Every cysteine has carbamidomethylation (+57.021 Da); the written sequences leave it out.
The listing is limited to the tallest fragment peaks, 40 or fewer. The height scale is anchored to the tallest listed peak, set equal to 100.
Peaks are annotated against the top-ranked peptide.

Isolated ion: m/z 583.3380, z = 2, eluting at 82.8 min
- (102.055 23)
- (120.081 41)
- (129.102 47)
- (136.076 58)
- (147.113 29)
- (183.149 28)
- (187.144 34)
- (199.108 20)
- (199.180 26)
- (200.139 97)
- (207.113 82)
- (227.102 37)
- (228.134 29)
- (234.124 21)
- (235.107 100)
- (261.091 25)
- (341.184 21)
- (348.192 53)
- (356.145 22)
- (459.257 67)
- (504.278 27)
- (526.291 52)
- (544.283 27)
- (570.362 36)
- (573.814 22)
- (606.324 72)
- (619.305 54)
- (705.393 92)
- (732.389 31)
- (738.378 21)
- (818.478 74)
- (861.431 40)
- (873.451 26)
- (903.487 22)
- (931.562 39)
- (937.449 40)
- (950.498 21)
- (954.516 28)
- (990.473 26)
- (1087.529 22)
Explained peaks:
120.081  imm(F)
129.102  y1-H2O
136.076  imm(Y)
147.113  y1
200.139  y2-H2O
207.113  a2
235.107  b2
348.192  b3
459.257  y5
606.324  y6
705.393  y7
818.478  y8
931.562  y9
Top hit: AYLLVFPSGAK (0.90)
Calculated monoisotopic mass: 1164.6543 Da
Precursor error: +6.1 ppm
Share of listed intensity explained: 52%
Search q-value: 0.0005
From protein: site-specific DNA-methyltransferase (adenine-specific) (DWX27_01970, A0A415NFI4)
Protein's organism: Bacteroides intestinalis
Residues whose order the peaks leave open: A1-Y2, P7-A10
Apparently also in the isolation window: MEVDSVPEELDEISR, charge 3, m/z 583.27; its peaks: b2 261.091, y4 504.278, y5 619.305, y6 732.389, y7 861.431, y8 990.473, y9 1087.529

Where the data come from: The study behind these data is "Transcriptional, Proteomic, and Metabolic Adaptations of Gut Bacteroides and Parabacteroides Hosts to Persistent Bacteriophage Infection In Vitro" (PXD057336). The protease here was trypsin. Mass spectrometer: Orbitrap Exploris 480. Fragmentation method: HCD.